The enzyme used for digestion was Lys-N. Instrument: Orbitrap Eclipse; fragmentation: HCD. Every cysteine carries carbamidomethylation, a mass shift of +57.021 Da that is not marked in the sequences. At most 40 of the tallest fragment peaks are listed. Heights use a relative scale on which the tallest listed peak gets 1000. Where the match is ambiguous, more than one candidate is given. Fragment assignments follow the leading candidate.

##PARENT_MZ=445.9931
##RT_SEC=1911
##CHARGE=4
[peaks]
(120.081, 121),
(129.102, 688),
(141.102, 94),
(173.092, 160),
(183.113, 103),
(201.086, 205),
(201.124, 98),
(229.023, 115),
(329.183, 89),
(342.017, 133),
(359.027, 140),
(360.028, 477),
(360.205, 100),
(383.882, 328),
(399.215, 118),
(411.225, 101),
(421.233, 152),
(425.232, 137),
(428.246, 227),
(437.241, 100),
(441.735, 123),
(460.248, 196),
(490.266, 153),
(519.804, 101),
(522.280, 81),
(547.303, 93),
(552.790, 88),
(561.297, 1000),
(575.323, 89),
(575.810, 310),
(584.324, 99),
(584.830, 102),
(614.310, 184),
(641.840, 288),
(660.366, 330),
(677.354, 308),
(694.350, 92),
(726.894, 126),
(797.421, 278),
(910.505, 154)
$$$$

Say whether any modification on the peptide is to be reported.
No, there is none to report.

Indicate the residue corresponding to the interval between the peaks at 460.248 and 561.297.
The match is threonine (T): gap 101.049, residue mass 101.048.

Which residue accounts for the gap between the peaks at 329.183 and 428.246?
Peak-to-peak difference 99.063; matches valine (V), residue mass 99.068.

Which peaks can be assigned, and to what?
y4 (460.248); y5 +T (561.297); y6 +V (660.366); y7 +H (797.421); y7 2+ (399.215); y8 +L (910.505); y9 2+ +K (519.804); y10 2+ +E (584.324); y11 2+ +D (641.840); y12 2+ +A (677.354); y13 2+ +V (726.894); b3 +KAE (329.183); b4 +V (428.246); b6 +AD (614.310); y10-H2O 2+ (575.323); y10-NH3 2+ (575.810); b2-NH3 (183.113); b4-NH3 (411.225); b10-NH3 2+ (552.790); parent-NH3 4+ (441.735); internal-AE-CO (173.092); internal-AE (201.086); internal-VT (201.124); y10 2+ iso1 (584.830)

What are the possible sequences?
#1 KAEVADEKLHVTVRDA (confidence 99%)